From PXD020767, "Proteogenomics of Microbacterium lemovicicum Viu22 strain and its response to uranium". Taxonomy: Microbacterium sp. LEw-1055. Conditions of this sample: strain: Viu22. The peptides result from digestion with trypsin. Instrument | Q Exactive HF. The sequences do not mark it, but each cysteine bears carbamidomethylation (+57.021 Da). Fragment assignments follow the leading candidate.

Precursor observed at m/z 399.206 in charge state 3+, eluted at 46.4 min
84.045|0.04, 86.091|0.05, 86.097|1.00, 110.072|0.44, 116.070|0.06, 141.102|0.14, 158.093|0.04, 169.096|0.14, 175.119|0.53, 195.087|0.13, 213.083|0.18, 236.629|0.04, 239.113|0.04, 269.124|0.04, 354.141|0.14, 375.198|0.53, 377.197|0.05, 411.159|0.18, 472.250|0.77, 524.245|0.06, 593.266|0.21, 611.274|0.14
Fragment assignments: 84.045 is immonium E-H2O; 86.097 is immonium L/I; 110.072 is immonium H; 141.102 is internal-PA-CO; 158.093 is y(1)-NH3; 169.096 is internal-PA; 175.119 is y(1); 195.087 is internal-HG; 236.629 is y(4)(2+); 239.113 is internal-TH; 354.141 is b(3); 375.198 is y(3); 411.159 is b(4); 472.250 is y(4); 524.245 is b(5); 593.266 is b(6)-H2O; 611.274 is b(6)
Sequences that fit:
  DTHGLSLPAER (0.99)
Modifications: none
Calculated mass: 1194.5993 Da
Bonds covered: 7 of 10
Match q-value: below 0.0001
Precursor neutral mass: 1194.596 Da